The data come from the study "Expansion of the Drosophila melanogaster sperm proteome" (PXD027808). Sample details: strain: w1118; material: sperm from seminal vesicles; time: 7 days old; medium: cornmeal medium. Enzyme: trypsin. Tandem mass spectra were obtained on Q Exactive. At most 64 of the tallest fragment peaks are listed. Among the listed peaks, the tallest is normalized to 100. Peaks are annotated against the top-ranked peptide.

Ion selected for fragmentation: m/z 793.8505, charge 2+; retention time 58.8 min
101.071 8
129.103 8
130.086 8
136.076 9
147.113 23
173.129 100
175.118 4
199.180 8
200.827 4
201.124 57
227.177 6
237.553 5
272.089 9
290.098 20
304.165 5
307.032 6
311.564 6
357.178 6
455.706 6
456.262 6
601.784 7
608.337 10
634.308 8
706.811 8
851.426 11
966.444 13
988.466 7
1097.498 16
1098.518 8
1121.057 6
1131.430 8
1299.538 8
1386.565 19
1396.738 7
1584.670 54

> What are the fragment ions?
101.071,Imm-Q
129.103,y1-H2O
130.086,y1-NH3
147.113,y1
173.129,a2
201.124,b2
272.089,int(SSD-H2O)
290.098,int(SSD)
357.178,b4-H2O
608.337,y5
851.426,y7
966.444,y8
1097.498,y9
1299.538,y11
1386.565,y12

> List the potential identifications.
SLSSDMDDQSNFIK
Estimated probability: 99%